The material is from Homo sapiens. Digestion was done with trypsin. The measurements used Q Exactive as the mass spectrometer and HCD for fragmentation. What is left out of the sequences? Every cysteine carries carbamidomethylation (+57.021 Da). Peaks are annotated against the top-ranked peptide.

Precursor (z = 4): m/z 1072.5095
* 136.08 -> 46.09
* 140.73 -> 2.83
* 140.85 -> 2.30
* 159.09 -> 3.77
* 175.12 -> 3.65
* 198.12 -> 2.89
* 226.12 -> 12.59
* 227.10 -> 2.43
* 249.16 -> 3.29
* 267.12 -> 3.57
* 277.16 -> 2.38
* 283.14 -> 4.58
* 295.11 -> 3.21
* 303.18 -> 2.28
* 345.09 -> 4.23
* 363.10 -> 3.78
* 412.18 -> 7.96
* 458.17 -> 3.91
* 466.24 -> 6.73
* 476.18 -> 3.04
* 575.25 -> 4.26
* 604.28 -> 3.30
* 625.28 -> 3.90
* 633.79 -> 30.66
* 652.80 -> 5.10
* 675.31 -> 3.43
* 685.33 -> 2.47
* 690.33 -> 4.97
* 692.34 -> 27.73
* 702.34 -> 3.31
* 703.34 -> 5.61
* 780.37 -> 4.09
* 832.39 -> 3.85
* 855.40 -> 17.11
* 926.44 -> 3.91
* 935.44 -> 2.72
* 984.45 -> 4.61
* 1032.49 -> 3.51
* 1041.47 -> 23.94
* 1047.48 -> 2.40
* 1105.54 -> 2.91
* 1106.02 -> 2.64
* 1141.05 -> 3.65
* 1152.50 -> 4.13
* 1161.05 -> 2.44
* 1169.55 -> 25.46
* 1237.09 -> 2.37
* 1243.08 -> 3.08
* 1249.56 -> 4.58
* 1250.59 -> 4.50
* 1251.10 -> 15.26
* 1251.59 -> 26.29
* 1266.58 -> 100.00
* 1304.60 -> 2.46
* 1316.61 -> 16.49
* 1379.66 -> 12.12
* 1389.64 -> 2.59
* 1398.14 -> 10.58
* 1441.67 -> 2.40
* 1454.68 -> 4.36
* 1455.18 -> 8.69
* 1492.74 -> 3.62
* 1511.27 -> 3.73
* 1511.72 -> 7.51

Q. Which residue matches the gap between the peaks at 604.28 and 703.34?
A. The two peaks differ by 99.06; this matches valine (V), residue mass 99.07.

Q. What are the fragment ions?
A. 136.08 (imm. Y), 159.09 (imm. W), 175.12 (y1), 198.12 (internal PQ-CO), 226.12 (internal PQ), 227.10 (internal PE), 249.16 (internal YI-CO), 267.12 (internal YM-CO), 277.16 (internal YI), 283.14 (internal PQG), 295.11 (internal YM), 303.18 (y2), 345.09 (b3-H2O), 363.10 (b3), 412.18 (internal PQGE), 458.17 (b4-H2O), 466.24 (y3), 476.18 (b4), 575.25 (internal PQGEY), 604.28 (b5), 625.28 (y10-NH3 2+), 633.79 (y10 2+), 652.80 (b12 2+), 675.31 (y5-NH3), 685.33 (b6-H2O), 690.33 (y11 2+), 692.34 (y5), 702.34 (b13 2+), 703.34 (b6), 832.39 (b7), 855.40 (y6), 926.44 (b16 2+), 984.45 (y7), 1032.49 (y35 4+), 1041.47 (y8), 1047.48 (b10), 1141.05 (b20 2+), 1152.50 (y9-NH3), 1161.05 (b21-NH3 2+), 1169.55 (b21 2+), 1266.58 (y10), 1304.60 (b12), 1316.61 (b23 2+), 1379.66 (y11), 1389.64 (b24-NH3 2+), 1398.14 (b24 2+), 1454.68 (b25 2+), 1455.18 (b25 2+ iso1), 1492.74 (y12)

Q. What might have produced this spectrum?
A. CN[Deamidated]SIKVEGGTWAVYERPNFAGYMYILPQGEYPEYQR
Confidence: high
Also possible: n/a